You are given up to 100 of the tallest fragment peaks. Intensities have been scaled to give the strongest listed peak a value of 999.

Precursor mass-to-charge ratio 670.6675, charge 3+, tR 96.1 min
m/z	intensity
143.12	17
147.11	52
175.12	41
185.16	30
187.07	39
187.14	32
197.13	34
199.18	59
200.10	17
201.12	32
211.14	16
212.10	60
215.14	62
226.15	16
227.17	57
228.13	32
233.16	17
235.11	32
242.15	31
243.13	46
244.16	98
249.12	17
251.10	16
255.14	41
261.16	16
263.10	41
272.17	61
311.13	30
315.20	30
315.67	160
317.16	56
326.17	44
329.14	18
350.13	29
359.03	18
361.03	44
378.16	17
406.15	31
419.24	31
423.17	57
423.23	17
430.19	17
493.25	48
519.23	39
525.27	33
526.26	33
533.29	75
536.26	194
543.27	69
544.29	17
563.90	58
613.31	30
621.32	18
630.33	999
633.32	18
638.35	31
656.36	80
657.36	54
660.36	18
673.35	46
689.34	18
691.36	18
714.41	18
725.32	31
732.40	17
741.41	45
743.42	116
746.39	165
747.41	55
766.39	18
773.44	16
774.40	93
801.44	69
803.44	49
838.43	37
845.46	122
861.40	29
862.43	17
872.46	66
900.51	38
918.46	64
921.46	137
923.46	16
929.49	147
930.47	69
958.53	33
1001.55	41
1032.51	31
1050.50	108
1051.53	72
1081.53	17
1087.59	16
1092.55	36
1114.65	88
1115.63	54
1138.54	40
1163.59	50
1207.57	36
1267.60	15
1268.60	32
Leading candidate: LTQ(+0.98)AQIFDYGEIPNFPR
ID confidence: more likely than not, 80%
Also possible: LTQAQ(+0.98)IFDYGEIPNFPR (less likely, 20%)
The fragments leave the site open.
From protein: Purine nucleoside phosphorylase (PNP, P00491)
Position in protein: 42-58
Protein's organism: Homo sapiens
Neutral mass: 2008.981 Da
Annotated peaks under the best match:
175.12,y1+
187.07,GE internal
187.14,a2+
197.13,b2-H2O+
200.10,AQ internal
211.14,IP internal
212.10,PN internal
215.14,b2+
233.16,IF-CO internal
235.11,FD-CO internal
242.15,QI internal
243.13,EI internal
255.14,y2-NH3+
261.16,IF internal
263.10,FD internal
272.17,y2+
315.67,y5++
326.17,b3-H2O+
329.14,Q(+0.98)AQ internal
350.13,YGE internal
419.24,y3+
430.19,TQ(+0.98)AQ internal
525.27,b5-H2O+
526.26,b5-NH3+
533.29,y4+
543.27,b5+
613.31,y5-NH3+
630.33,y5+
638.35,b6-H2O+
656.36,b6+
743.42,y6+
803.44,b7+
872.46,y7+
918.46,b8+
929.49,y8+
1081.53,b9+
1092.55,y9+
1138.54,b10+
1207.57,y10+
1267.60,b11+

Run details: The specimen is from Homo sapiens. The proteins underwent trypsin digestion. Peptide fragmentation: HCD.